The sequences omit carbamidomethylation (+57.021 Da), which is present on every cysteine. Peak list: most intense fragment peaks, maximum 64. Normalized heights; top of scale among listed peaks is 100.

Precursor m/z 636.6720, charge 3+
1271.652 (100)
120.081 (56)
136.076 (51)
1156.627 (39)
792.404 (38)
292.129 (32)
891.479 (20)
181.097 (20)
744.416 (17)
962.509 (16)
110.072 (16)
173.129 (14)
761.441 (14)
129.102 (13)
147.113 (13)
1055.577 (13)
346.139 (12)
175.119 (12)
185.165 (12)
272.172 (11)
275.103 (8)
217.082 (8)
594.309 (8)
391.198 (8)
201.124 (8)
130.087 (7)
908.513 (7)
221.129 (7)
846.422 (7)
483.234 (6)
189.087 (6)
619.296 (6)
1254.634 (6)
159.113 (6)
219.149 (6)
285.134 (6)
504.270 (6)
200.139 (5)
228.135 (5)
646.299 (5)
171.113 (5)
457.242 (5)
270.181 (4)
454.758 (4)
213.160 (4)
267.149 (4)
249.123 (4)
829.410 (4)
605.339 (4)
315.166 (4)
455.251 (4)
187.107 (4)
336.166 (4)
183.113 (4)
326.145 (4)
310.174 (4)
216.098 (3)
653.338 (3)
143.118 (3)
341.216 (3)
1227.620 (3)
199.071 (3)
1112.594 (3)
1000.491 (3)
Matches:
- YQVIGANTVAVPTHFYK | 0.99
Monoisotopic mass: 1906.9941 Da; Cleavages seen: 9 of 16; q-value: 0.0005; Precursor neutral mass: 1906.994 Da; Residues whose order the peaks leave open: Y1-Q2, I4-V9, P12-T13
Annotation: Imm-F = 120.081 | Imm-Y = 136.076 | y6 = 792.404 | b2 = 292.129 | y7 = 891.479 | y8 = 962.509 | Imm-H = 110.072 | y1-H2O = 129.102 | y1 = 147.113 | b2-NH3 = 275.103 | y4 = 594.309 | b3 = 391.198 | y1-NH3 = 130.087 | internal PTHF = 483.234 | internal PTHFY = 646.299 | y3 = 457.242 | internal VIG = 270.181 | internal NTV = 315.166 | internal PTH = 336.166 | y2 = 310.174 | internal QVI = 341.216

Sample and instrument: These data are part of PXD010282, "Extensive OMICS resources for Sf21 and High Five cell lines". Species in the dataset: Spodoptera frugiperda and Trichoplusia ni. Experimental condition: strain: Sf21; material: cells; extract: tryptic peptides, high pH reversed-phase prefractionated; method: MaxQuant Andromeda peak list, HCD FTMS. Digestion enzyme: trypsin. Processing: isotope clusters collapsed and converted to charge 1; other peaks left as measured.